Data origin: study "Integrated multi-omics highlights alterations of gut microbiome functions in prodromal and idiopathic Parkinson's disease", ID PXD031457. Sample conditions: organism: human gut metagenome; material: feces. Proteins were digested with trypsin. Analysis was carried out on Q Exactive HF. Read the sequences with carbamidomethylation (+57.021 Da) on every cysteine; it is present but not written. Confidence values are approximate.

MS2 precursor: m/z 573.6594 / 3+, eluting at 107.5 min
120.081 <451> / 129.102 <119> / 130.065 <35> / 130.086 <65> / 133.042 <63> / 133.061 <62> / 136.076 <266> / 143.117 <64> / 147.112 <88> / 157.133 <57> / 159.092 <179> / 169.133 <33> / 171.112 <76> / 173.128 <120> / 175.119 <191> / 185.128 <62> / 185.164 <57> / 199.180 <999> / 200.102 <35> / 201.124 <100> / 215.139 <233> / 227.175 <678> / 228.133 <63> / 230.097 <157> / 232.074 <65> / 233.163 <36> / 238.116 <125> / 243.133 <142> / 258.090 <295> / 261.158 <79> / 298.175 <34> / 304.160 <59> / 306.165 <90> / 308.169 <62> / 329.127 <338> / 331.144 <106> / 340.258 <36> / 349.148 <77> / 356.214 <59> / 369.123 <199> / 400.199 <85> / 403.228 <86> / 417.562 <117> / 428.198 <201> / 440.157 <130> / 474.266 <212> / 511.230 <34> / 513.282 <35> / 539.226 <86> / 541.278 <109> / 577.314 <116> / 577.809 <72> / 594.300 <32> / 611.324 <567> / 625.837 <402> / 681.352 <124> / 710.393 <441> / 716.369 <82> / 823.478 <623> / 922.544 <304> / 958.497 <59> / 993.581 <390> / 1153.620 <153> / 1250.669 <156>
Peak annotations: Imm-C(cam) 133.042; internal AV-CO 143.117; internal AV 171.112; y1 175.119; a2 199.180; internal IE-CO 215.139; b2 227.175; internal PC-CO 230.097; internal CA 232.074; internal IE 243.133; internal PC 258.090; y2 304.160; y5++ 306.165; internal VHA 308.169; internal PCA 329.127; internal CAV 331.144; b3 340.258; y3 403.228; internal PCAV 428.198; y4 474.266; internal PCAVL 541.278; y10++ 577.314; y5-NH3 594.300; y5 611.324; y11++ 625.837; y12-H2O++ 681.352; y6 710.393; y7 823.478; y8 922.544; y9 993.581; y10 1153.620; y11 1250.669
Match: ILIEPCAVLVHAVER
Confidence: 0.99
Modified residues: only the fixed ones; Monoisotopic mass: 1717.9549 Da; Matched intensity: 71%; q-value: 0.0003; Neutral mass: 1717.956 Da